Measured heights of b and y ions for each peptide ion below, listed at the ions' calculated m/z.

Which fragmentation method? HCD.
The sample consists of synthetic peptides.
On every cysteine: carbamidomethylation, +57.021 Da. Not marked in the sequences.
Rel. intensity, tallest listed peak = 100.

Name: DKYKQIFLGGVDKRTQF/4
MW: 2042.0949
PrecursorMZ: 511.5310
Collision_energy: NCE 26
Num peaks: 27
166.086 73 y1
244.129 9 b2
340.198 26 y5++
374.208 7 y10+++
388.719 12 b6++
397.711 7 y6++
407.193 9 b3
462.253 11 b7++
475.756 5 y8++
504.267 80 y9++
518.795 5 b8++
535.287 10 b4
546.310 6 y14+++
551.294 7 y4
560.809 100 y10++
583.993 7 b15+++
600.665 46 y15+++
625.351 5 b11++
626.679 8 b16+++
634.343 91 y11++
663.346 11 b5
682.864 16 b12++
690.885 29 y12++
754.915 12 y13++
776.430 6 b6
794.416 7 y6
923.499 6 b7

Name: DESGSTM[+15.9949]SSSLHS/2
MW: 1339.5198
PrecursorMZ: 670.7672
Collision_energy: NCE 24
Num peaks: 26
243.109 8 y2
245.077 53 b2
332.109 20 b3
356.193 3 y3
382.666 1 y7++
389.130 8 b4
433.190 4 y8++
443.225 12 y4
476.162 11 b5
476.706 5 y9++
505.216 5 y10++
530.257 13 y5
548.732 100 y11++
577.210 3 b6
613.254 4 y12++
617.289 29 y6
618.246 11 b12++
724.245 4 b7
764.324 21 y7
811.277 3 b8
865.372 27 y8
898.309 3 b9
952.404 19 y9
1009.425 30 y10
1096.458 31 y11
1098.426 1 b11

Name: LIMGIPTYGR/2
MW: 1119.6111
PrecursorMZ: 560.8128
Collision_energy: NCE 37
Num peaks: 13
175.119 13 y1
227.175 26 b2
232.140 3 y2
297.156 8 y5++
358.216 2 b3
395.204 4 y3
415.237 12 b4
496.251 4 y4
593.304 100 y5
706.388 5 y6
763.410 38 y7
894.450 79 y8
1007.534 6 y9

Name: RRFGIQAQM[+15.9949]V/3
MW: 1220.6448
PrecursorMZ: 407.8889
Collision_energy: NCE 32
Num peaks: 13
118.086 17 y1
157.108 1 b2++
259.153 2 b4++
265.122 3 y2
315.695 7 b5++
379.725 49 b6++
415.243 62 b7++
479.272 100 b8++
552.790 4 b9++
630.383 2 b5
758.442 2 b6
829.479 4 b7
957.538 2 b8

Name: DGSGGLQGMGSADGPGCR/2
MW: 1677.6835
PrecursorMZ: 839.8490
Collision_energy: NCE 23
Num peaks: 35
173.056 1 b2
175.119 7 y1
260.088 1 b3
317.109 1 b4
335.150 4 y2
374.131 6 b5
392.171 1 y3
487.215 28 b6
489.224 17 y4
546.245 54 y5
596.745 9 y12++
615.273 39 b7
653.287 11 y13++
661.272 25 y6
672.295 11 b8
681.798 10 y14++
710.309 25 y15++
732.309 22 y7
753.825 18 y16++
782.336 9 y17++
803.335 35 b9
819.341 21 y8
860.357 9 b10
876.363 89 y9
947.389 9 b11
1007.403 21 y10
1018.426 7 b12
1064.425 100 y11
1133.453 22 b13
1190.474 5 b14
1192.483 43 y12
1305.567 5 y13
1344.548 1 b16
1362.589 3 y14
1504.579 3 b17

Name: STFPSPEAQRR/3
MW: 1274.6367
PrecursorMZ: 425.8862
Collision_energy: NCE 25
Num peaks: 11
175.119 1 y1
189.087 7 b2
265.662 1 y4++
378.709 5 y6++
422.225 8 y7++
470.752 100 y8++
530.316 1 y4
544.286 51 y9++
594.810 2 y10++
756.411 1 y6
843.443 1 y7

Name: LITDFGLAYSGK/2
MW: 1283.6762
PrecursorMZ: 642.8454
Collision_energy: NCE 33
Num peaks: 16
147.113 40 y1
204.134 17 y2
227.175 85 b2
291.166 35 y3
328.223 7 b3
443.250 8 b4
454.230 40 y4
525.267 38 y5
590.318 4 b5
638.351 16 y6
647.340 4 b6
695.372 37 y7
842.441 37 y8
957.468 21 y9
1058.515 100 y10
1171.599 7 y11